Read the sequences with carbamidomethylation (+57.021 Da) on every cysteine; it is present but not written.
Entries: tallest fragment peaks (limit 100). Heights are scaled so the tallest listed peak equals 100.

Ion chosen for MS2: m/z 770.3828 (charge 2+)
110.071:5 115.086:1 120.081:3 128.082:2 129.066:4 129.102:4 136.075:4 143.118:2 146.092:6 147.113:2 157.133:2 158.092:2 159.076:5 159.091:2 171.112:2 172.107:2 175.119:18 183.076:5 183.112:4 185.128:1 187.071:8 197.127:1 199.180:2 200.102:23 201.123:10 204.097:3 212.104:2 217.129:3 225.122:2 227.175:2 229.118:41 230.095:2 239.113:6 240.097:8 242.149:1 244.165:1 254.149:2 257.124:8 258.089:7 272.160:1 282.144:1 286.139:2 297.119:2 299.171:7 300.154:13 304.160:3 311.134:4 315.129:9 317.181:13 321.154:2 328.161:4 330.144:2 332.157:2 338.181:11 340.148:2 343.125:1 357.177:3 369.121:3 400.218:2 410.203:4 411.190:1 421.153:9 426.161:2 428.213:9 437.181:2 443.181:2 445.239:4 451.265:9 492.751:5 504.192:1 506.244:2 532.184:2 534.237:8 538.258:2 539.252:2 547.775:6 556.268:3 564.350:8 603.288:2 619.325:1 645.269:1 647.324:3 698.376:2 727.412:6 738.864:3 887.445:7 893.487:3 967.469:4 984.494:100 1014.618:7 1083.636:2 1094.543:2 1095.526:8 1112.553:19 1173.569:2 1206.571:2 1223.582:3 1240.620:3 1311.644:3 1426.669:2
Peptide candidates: {"LDAQQPCYLLYR": "secure, 99%"}
Modified residues: only the fixed ones
Elemental formula: C69H106N18O20S
Monoisotopic mass: 1538.7551 Da
Precursor error: -2.7 ppm
Explained intensity: 70%
Cleavages seen: 11 of 11
Protein: Twinfilin-2 (TWF2, Q6IBS0)
Position in protein: 61-72
Peak labels:
- y7+, 984.494
- b2+, 229.118
- internal AQ, 200.102
- y8+, 1112.553
- y1+, 175.119
- b3+, 300.154
- y2+, 338.181
- a2+, 201.123
- b4+, 428.213
- internal PCY, 421.153
- internal DAQ, 315.129
- y3+, 451.265
- internal DA, 187.071
- y8-NH3+, 1095.526
- internal QQ, 257.124
- internal PCYL, 534.237
- y4+, 564.350
- y6+, 887.445
- internal PC, 258.089
- y5+, 727.412
- internal DA-CO, 159.076
- y7++, 492.751
- internal AQQ, 328.161
- b4-H2O+, 410.203
- y7-NH3+, 967.469
- immonium Y, 136.075
- internal PCYLL, 647.324
- y9-NH3+, 1223.582
- y10+, 1311.644
- b5+, 556.268
- y9+, 1240.620
- y2-NH3+, 321.154
- internal PC-CO, 230.095
- a4+, 400.218
- internal LL, 227.175
- y11+, 1426.669
- internal LL-CO, 199.180
- internal CYL, 437.181
- b5-H2O+, 538.258
- y1-NH3+, 158.092
- internal AQ-CO, 172.107
- a3+, 272.160
- b4-NH3+, 411.190
- b3-H2O+, 282.144

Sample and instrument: The sample derives from Homo sapiens. Fragmentation used: HCD.